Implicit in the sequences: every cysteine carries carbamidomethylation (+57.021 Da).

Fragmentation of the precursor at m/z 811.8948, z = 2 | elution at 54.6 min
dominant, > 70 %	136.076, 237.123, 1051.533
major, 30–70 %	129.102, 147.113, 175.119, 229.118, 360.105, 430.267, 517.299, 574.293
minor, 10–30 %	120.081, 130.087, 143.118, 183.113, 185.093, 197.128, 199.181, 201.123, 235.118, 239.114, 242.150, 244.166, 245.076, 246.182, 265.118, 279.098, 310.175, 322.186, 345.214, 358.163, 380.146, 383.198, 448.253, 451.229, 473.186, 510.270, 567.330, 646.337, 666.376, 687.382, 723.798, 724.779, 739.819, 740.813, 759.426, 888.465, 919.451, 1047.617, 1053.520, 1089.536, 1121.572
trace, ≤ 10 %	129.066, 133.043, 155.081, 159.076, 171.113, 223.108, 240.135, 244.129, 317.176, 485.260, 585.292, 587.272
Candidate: LDEDVYEIESPSVK [confident, 99%]
Monoisotopic mass: 1621.7723 Da
Mass error: +1.7 ppm
Protein match: Uncharacterized protein (CD58, A0AC11AN62)
Taxon: Ovis aries
Marked peaks:
m/z 129.102: y1-18
m/z 130.087: y1-17
m/z 136.076: imm. Y
m/z 147.113: y1
m/z 201.123: a2
m/z 229.118: b2
m/z 246.182: y2
m/z 358.163: b3
m/z 360.105: int(DED)
m/z 430.267: y4
m/z 473.186: b4
m/z 517.299: y5
m/z 646.337: y6
m/z 759.426: y7
m/z 888.465: y8
m/z 1051.533: y9

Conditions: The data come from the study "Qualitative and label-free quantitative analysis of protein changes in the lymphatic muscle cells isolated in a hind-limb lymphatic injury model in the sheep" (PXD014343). Species: Ovis aries. Experimental condition: material: primary lymphatic muscle cells (cultured); medium: DMEM high glucose with 10% fetal bovine serum; pooling: cells pooled from three sheep by leg of origin. Digestion of the proteins employed trypsin. Data were collected on Q Exactive.